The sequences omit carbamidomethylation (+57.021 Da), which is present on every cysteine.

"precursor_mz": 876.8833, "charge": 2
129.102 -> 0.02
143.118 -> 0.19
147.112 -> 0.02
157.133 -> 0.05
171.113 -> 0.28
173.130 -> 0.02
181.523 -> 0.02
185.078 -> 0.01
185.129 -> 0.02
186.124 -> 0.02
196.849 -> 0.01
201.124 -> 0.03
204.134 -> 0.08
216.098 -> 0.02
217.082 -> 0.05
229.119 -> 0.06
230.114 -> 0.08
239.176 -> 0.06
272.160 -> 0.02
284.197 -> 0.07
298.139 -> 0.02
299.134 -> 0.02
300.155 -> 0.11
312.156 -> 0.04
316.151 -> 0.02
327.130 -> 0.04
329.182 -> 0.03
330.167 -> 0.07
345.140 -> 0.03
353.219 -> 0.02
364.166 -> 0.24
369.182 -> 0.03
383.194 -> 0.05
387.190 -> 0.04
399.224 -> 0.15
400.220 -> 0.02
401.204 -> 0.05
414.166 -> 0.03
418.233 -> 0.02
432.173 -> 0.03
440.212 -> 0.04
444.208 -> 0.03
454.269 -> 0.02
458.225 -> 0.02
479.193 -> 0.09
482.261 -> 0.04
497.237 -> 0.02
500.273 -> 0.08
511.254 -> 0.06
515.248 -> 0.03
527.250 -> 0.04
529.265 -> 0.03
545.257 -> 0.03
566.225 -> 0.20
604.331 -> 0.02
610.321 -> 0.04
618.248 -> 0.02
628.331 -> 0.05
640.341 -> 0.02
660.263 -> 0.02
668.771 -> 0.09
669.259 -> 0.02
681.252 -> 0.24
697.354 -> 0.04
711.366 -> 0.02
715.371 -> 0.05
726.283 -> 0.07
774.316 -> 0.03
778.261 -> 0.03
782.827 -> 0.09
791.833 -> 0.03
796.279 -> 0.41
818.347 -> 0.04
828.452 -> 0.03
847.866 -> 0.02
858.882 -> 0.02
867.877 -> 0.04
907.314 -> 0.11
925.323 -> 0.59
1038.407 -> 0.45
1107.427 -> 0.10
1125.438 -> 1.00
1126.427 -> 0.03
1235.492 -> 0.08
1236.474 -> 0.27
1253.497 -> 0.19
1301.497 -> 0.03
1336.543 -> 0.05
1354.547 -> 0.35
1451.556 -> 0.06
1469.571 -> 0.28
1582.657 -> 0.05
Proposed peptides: {"VALDTQSLEDDSDCGK": "secure"}
Modified residues: only the fixed ones
Monoisotopic mass: 1751.7520 Da
Precursor mass error: +0.0 ppm
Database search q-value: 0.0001
From protein: Tripeptidyl-peptidase 2 (KIW84_065364, A0A9D5A9N1)
Position in protein: 311-326
Species: Pisum sativum
Matched peaks:
ion	m/z
y10	1125.438
y8	925.323
y9	1038.407
y7	796.279
y12	1354.547
b2	171.113
y13	1469.571
y11-NH3	1236.474
y6	681.252
y3	364.166
y5	566.225
a2	143.118
y11	1253.497
b4	399.224
y8-H2O	907.314
internal-ALD	300.155
y10-H2O	1107.427
y14-H2O²⁺	782.827
y4	479.193
y12-H2O²⁺	668.771
internal-TQ	230.114
b5	500.273
y2	204.134
y11-H2O	1235.492
y13-H2O²⁺	726.283
internal-LDT	330.167
b3	284.197
internal-LD	229.119
y13-H2O	1451.556
b6	628.331
internal-DT	217.082
y14	1582.657
internal-AL-CO	157.133
internal-ALDT	401.204
y12-H2O	1336.543
b7-H2O	697.354
b5-H2O	482.261
b6-H2O	610.321
internal-LDT-H2O	312.156
prec-H2O²⁺	867.877
internal-DTQ-H2O	327.130
y15-H2O²⁺	818.347
internal-QSL	329.182
y14²⁺	791.833
internal-DTQ	345.140
internal-SL	201.124
internal-DTQS	432.173
b8	828.452
y7-H2O	778.261
internal-QS	216.098
y1-H2O	129.102
internal-AL	185.129
y11-H2O²⁺	618.248
y2-H2O	186.124
y12-NH3²⁺	669.259
internal-LDTQ	458.225
y1	147.112
internal-SL-CO	173.130

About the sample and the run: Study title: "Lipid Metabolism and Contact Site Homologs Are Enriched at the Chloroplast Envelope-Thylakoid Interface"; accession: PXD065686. Biological source: Lathyrus oleraceus. Sample conditions: material: chloroplast membrane fraction; extract: sucrose gradient membrane fraction, in-gel tryptic digest. The peptides come from proteins digested with trypsin. The data come from Orbitrap Eclipse.